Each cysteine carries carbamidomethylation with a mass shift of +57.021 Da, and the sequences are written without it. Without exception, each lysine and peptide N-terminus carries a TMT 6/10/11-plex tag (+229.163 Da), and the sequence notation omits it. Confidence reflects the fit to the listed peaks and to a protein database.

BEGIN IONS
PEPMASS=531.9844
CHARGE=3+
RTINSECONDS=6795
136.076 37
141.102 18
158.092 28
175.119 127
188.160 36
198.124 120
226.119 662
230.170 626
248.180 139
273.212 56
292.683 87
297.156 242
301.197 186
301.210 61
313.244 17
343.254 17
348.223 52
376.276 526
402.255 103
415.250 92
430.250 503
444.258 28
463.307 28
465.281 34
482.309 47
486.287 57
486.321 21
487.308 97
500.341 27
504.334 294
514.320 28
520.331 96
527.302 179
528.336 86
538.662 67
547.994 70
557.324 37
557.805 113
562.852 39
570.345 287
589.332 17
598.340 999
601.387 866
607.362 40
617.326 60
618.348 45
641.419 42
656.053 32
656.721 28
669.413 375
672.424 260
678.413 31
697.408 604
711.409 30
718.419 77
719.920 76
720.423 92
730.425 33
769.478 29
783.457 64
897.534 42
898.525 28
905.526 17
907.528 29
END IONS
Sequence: AEPAVPQAPQK, almost certain, 99%
Mods: only the fixed ones; Molecular formula: C66[13C]8H122N16[15N]2O20; Precursor mass error: +1.4 ppm; Share of listed intensity explained: 78%; Bond coverage: 9 of 10; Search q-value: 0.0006; Protein: Myosin light chain 6B (MYL6B, P14649); Order taken from the database: P6-Q7
What each peak is: b4 = 598.34 | y3 = 601.39 | int(PQ) = 226.12 | whole tag = 230.17 | b5 = 697.41 | y1 = 376.28 | b2 = 430.25 | a5 = 669.41 | y2 = 504.33 | a4 = 570.35 | y4 = 672.42 | int(PQA) = 297.16 | y3^2 = 301.20 | b3 = 527.30 | int(PQ-CO) = 198.12 | a2 = 402.26 | y2-NH3 = 487.31 | y3-NH3^2 = 292.68 | y5-NH3 = 783.46 | b1 = 301.21 | a1 = 273.21 | y6 = 897.53 | y2-H2O = 486.32

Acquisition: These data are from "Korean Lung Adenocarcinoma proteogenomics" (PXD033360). The sample comes from Homo sapiens. Digestion protease: trypsin. These are HCD spectra acquired on Q Exactive.